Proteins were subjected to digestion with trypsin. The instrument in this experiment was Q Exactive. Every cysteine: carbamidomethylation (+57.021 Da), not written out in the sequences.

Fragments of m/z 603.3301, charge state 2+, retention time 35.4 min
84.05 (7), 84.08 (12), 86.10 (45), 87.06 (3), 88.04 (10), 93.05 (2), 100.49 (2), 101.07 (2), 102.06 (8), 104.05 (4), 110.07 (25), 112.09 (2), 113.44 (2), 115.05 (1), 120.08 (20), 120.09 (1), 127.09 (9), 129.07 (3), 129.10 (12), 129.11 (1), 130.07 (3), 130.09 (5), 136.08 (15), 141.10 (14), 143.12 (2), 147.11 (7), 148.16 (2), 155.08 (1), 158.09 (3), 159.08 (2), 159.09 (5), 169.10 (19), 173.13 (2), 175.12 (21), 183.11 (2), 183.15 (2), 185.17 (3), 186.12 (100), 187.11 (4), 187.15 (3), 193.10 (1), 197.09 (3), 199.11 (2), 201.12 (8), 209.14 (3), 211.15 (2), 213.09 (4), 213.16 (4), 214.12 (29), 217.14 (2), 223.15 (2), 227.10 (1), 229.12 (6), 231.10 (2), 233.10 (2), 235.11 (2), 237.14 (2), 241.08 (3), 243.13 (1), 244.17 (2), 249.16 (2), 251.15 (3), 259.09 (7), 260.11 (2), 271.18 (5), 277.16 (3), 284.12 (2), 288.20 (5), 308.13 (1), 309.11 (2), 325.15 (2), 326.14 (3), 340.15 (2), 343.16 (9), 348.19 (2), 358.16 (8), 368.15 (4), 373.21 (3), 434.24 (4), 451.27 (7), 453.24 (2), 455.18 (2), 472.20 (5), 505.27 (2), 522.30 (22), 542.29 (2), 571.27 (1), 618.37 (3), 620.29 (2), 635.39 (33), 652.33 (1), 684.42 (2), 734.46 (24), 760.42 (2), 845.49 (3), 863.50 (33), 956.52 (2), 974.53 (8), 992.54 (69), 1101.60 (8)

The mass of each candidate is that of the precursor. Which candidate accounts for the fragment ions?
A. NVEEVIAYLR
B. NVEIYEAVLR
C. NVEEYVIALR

Answer: A

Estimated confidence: 0.99
Annotated peaks: 175.12 y1 | 288.20 y2 | 451.27 y3 | 522.30 y4 | 635.39 y5 | 734.46 y6 | 863.50 y7 | 992.54 y8 | 214.12 b2 | 343.16 b3 | 472.20 b4 | 571.27 b5 | 158.09 y1-NH3 | 271.18 y2-NH3 | 434.24 y3-NH3 | 845.49 y7-H2O | 974.53 y8-H2O | 197.09 b2-NH3 | 325.15 b3-H2O | 326.14 b3-NH3 | 455.18 b4-NH3 | 87.06 a1 | 186.12 a2 | 185.17 int VI-CO | 201.12 int VE-CO | 213.16 int VI | 229.12 int VE | 231.10 int EE-CO | 241.08 int EE-H2O | 249.16 int YL-CO | 259.09 int EE | 277.16 int YL | 340.15 int VEE-H2O | 348.19 int IAY | 358.16 int VEE | 84.05 immonium E-H2O | 86.10 immonium L/I | 102.06 immonium E | 112.09 immonium R-NH3 | 129.11 immonium R | 136.08 immonium Y